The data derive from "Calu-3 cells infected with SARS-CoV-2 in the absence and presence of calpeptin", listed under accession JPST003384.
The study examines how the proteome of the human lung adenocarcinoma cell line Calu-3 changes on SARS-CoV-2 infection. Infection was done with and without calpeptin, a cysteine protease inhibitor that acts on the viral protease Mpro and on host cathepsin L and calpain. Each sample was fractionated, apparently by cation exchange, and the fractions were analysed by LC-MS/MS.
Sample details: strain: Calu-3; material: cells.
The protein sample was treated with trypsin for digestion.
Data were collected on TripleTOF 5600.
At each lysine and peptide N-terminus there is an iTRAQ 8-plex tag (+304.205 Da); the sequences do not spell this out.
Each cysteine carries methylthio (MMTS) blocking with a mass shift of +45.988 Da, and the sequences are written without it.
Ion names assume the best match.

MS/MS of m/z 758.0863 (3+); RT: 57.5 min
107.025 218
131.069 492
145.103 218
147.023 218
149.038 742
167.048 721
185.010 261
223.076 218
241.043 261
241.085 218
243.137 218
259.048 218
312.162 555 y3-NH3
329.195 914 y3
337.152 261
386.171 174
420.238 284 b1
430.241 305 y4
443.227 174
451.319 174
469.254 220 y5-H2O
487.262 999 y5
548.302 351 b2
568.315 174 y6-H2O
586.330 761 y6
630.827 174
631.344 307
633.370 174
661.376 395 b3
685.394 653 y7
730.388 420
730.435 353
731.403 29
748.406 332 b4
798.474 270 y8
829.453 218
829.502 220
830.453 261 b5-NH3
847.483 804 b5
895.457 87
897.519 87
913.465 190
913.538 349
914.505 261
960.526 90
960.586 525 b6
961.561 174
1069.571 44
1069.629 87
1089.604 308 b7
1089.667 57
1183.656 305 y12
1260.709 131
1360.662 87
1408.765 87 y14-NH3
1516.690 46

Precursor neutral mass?
Using (m/z − 1.00728) × 3, the mass is 2271.237 Da.

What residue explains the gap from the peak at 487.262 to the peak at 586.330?
With a residue mass of 99.068, valine (V) matches the gap of 99.068.

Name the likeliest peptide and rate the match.
DQLSVLENGVDIVVGTPGR (confident, 99%)

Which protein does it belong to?
ATP-dependent RNA helicase DDX1 (DDX1, Q92499), residues 331 to 349.

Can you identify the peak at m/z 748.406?
The signal at m/z 748.406 corresponds to b4, namely the first 4 residues (DQLS), charge 1+.